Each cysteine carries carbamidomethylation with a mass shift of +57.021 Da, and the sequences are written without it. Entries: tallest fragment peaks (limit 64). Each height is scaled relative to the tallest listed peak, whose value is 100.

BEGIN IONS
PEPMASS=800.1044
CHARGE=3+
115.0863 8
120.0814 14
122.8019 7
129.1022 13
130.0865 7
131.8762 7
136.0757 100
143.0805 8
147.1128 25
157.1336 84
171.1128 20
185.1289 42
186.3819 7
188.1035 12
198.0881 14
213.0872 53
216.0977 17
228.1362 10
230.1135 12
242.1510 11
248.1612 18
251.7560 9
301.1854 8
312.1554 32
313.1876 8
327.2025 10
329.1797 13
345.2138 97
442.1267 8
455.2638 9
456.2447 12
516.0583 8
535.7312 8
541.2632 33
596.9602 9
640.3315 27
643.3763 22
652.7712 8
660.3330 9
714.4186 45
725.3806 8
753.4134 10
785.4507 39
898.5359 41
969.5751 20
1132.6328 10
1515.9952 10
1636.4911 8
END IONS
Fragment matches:
* 147.1128 = y1
* 248.1612 = y2
* 345.2138 = y3
* 643.3763 = y6
* 714.4186 = y7
* 785.4507 = y8
* 898.5359 = y9
* 969.5751 = y10
* 1132.6328 = y11
* 185.1289 = b2
* 725.3806 = b8
* 129.1022 = y1-H2O
* 130.0865 = y1-NH3
* 327.2025 = y3-H2O
* 455.2638 = y4-H2O
* 456.2447 = y4-NH3
* 228.1362 = y4-H2O²⁺
* 313.1876 = y6-H2O²⁺
* 157.1336 = a2
* 115.0863 = internal-AA-CO
* 143.0805 = internal-AA
* 171.1128 = internal-AV
* 188.1035 = internal-NT-CO
* 198.0881 = internal-NT-H2O
* 213.0872 = internal-PD
* 216.0977 = internal-NT
* 230.1135 = internal-SAA
* 242.1510 = internal-LQ
* 312.1554 = internal-PDV
* 329.1797 = internal-INT
* 541.2632 = internal-PDVSAA
* 136.0757 = immonium Y
Assignment: ALPDVSAAVINTNYALAAGLQPTK
How sure: 0.90
Alternatives: none close
Mods: none
Calculated mass: 2397.2904 Da
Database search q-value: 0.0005
Neutral mass: 2397.291 Da
Order not shown by the fragments: A1-L2, P3-A8, V9-N13, G19-Q21

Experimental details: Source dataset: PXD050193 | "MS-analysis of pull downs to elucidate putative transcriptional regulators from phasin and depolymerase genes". This sample is of Cupriavidus necator H16 origin. The sample: strain: Re2058/pCB113 (derived from H16); material: promoter pull-down eluate from crude protein extract; medium: mineral salts medium with canola oil and urea; treatment: promoter DNA pull-down. Protein digestion was performed with trypsin. The measurements were made on Q Exactive HF. Processing: isotope clusters collapsed and converted to charge 1; other peaks left as measured.